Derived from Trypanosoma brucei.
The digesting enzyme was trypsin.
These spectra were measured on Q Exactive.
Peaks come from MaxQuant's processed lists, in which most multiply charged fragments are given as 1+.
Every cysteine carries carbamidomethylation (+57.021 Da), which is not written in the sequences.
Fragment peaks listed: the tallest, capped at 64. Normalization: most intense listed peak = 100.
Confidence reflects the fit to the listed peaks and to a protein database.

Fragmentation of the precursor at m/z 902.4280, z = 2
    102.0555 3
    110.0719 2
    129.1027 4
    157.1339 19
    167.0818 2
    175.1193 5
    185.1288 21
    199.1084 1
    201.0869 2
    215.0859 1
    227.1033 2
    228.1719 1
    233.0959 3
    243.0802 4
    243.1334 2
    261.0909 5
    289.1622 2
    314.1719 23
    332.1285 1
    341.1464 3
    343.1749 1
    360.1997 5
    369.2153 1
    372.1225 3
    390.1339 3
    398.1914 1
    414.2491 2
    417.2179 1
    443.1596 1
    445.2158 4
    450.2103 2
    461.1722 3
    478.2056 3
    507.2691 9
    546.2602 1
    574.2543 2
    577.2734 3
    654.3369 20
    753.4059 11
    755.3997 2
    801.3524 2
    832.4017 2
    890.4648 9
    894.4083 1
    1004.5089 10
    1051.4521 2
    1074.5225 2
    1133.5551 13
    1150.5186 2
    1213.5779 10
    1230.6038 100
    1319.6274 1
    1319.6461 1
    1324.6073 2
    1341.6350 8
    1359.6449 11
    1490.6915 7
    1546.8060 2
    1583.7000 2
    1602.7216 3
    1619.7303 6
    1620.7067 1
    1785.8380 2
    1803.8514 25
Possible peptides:
- AIEMEPENHVFFANR: confident
Modifications: none
Theoretical neutral mass: 1802.8410 Da
Precursor mass error: +0.2 ppm
Share of listed intensity explained: 89%
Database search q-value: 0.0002
Taxon: Trypanosoma brucei
Observed mass: 1802.841 Da
Peak labels:
175.12  y1
289.16  y2
360.20  y3
507.27  y4
654.34  y5
753.41  y6
890.46  y7
1004.51  y8
1133.56  y9
1230.60  y10
1359.64  y11
1490.69  y12
1619.73  y13
185.13  b2
314.17  b3
445.22  b4
574.25  b5
1051.45  b9
1150.52  b10
343.17  y3-NH3
1213.58  y10-NH3
1341.64  y11-H2O
157.13  a2
417.22  a4
546.26  a5
1803.85  parent
199.11  internal EP-CO
227.10  internal EP
233.10  internal EM-CO
243.08  internal EM-H2O
243.13  internal IE
261.09  internal EM
341.15  internal PEN
372.12  internal EME-H2O
390.13  internal EME
478.21  internal PENH
577.27  internal PENHV
102.06  Imm-E
110.07  Imm-H